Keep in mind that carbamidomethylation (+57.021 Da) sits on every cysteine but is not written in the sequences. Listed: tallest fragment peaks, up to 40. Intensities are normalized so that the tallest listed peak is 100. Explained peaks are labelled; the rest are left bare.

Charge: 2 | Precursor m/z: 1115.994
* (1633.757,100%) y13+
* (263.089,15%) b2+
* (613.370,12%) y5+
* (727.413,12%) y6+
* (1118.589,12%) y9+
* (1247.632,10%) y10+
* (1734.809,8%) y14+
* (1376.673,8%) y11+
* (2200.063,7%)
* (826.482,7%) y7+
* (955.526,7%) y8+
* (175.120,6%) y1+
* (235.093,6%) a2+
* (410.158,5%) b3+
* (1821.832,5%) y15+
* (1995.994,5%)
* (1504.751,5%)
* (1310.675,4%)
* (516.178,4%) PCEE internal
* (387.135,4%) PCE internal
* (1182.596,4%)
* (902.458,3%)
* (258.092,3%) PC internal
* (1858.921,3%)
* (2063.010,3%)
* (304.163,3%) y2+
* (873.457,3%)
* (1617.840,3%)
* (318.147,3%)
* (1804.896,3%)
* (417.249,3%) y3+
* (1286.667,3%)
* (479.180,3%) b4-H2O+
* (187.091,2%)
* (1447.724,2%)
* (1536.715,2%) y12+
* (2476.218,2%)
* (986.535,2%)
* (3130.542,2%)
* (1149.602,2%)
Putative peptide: MMFSTPCEEYEVNPVLER (0.99)
Modifications: only the fixed ones; Calculated mass: 2229.9745 Da; Share of listed intensity explained: 79%; Backbone bonds with an ion: 15 of 17; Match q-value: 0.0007; Measured neutral mass: 2229.973 Da

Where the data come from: The sample was prepared from Enterobacter cloacae. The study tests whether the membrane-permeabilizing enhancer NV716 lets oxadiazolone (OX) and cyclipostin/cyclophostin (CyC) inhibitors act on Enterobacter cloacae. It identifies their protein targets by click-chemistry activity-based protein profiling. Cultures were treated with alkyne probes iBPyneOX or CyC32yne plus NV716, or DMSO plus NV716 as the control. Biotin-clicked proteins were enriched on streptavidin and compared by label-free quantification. Sample conditions: strain: ATCC 23355; material: cell lysate; extract: streptavidin enrichment of click-labelled proteins. enzyme=trypsin. Which instrument? Q Exactive Plus. Fragments with a clear isotope pattern were recalculated as singly charged ions.